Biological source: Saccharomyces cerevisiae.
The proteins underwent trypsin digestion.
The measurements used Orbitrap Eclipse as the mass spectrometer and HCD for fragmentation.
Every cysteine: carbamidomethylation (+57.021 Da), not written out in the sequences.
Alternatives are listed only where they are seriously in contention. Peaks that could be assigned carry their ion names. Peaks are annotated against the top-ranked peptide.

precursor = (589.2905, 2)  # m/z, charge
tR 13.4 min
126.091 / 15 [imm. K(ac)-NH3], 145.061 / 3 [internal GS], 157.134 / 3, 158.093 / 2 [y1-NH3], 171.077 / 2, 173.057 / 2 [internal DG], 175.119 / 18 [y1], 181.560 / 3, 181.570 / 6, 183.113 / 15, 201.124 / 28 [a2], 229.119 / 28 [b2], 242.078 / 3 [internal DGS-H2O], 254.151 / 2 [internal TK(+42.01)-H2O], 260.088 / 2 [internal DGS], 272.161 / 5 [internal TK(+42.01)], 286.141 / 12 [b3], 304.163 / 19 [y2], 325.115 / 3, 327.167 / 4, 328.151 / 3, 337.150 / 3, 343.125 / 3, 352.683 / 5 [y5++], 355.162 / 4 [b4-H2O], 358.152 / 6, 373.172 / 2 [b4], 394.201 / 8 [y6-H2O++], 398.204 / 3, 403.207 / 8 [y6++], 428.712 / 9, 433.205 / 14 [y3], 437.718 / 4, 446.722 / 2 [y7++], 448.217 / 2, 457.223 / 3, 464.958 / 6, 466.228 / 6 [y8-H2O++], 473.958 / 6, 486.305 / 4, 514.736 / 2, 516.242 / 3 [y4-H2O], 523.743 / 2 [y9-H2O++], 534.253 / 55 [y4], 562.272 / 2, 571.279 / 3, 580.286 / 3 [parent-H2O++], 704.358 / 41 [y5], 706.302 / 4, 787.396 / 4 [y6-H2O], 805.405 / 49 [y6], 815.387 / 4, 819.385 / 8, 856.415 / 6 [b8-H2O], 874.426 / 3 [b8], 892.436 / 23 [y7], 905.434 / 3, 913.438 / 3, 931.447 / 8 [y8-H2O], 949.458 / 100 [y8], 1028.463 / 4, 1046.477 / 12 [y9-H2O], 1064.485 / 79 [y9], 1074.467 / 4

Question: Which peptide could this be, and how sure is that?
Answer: {"LDGSTK(+42.01)TEER": "99%"}

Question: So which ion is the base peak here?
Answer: What appears at m/z 949.458 is y8, namely the last 8 residues (GSTKTEER), charge 1+.

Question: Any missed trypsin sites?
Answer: Missed cleavages: none.

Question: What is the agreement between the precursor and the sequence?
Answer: A theoretical m/z of 589.2884 puts the error at +3.6 ppm.